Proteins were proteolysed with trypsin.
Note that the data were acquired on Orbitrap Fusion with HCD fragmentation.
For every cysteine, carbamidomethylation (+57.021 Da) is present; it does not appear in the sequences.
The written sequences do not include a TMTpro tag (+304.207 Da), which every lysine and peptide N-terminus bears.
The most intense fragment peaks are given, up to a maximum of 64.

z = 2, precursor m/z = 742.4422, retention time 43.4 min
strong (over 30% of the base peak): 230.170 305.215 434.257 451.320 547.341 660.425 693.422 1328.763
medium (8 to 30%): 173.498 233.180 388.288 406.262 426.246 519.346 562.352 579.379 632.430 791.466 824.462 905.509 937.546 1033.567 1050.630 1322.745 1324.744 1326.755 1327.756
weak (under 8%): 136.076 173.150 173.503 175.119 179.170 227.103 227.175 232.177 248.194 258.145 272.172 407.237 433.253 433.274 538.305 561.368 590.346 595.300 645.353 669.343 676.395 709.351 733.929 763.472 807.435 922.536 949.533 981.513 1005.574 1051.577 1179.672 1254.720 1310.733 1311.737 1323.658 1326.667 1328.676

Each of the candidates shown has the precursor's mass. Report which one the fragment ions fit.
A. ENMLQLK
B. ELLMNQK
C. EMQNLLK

Answer: B
Totals of matched b and y ions: 4 for A, 12 for B and 4 for C.

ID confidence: 0.99
Fragment matches: 227.175: internal LL, 305.215: tag ion, 406.262: a1, 434.257: b1, 451.320: y1, 519.346: a2, 547.341: b2, 561.368: y2-H2O, 562.352: y2-NH3, 579.379: y2, 632.430: a3, 660.425: b3, 676.395: y3-NH3, 693.422: y3, 733.929: precursor-NH3(2+), 763.472: a4, 791.466: b4, 807.435: y4-NH3, 824.462: y4, 905.509: b5, 937.546: y5, 1005.574: a6, 1033.567: b6, 1050.630: y6